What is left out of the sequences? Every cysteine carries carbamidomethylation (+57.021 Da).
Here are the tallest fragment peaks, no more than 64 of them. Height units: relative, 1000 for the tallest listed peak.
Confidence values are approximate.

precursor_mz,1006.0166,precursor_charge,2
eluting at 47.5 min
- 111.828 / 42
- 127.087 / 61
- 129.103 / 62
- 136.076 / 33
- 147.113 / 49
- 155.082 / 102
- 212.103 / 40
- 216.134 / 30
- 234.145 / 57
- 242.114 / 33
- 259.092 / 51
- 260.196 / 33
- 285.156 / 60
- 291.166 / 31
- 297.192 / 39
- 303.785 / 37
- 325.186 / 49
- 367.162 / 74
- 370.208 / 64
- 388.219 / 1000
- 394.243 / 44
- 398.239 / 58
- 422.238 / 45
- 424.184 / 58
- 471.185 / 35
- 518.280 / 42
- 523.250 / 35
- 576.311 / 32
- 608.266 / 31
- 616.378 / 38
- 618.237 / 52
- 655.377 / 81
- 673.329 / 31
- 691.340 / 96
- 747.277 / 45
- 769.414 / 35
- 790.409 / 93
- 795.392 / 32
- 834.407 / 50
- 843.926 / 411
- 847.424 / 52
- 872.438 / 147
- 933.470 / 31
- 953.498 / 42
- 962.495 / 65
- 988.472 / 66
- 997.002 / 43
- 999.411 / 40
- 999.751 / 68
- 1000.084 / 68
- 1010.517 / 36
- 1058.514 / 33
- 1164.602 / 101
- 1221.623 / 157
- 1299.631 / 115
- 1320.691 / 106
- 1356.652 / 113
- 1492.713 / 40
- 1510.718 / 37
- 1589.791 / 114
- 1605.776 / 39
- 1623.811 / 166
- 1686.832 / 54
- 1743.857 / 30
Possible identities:
- GPLGPPGDVGPGGPSGGPGLPGSK | 50%
- GPLGPPGDVGPGGPSGGPGIPGSK | 50%
Leucine and isoleucine cannot be told apart here.
Fragment annotation, assuming the first: a2 127.09, y1-H2O 129.10, y1 147.11, b2 155.08, GPG internal 212.10, y2-H2O 216.13, y2 234.15, GPS internal 242.11, y3 291.17, a4 297.19, b4 325.19, PPGD internal 367.16, y4-H2O 370.21, y4 388.22, a5 394.24, b5 422.24, PPGDVG internal 523.25, b7 576.31, y7 655.38, b8-H2O 673.33, b8 691.34, y9 769.41, b9 790.41, y19(2+) 795.39, y20(2+) 843.93, b10 847.42, y21(2+) 872.44, y11 953.50, precursor-H2O(2+) 997.00, y12 1010.52, b13 1058.51, y14 1164.60, y15 1221.62, b16 1299.63, y16 1320.69, b17 1356.65, y18 1492.71, b19 1510.72, y19 1589.79, b20-H2O 1605.78, b20 1623.81, y20 1686.83, y21 1743.86

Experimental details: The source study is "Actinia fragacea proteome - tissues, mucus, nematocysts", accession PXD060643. Sample organism: Actinia fragacea. Sample details: extract: SDT buffer protein extract, trypsin digest. Digestion protease: trypsin. Which instrument and fragmentation? Q Exactive HF and HCD.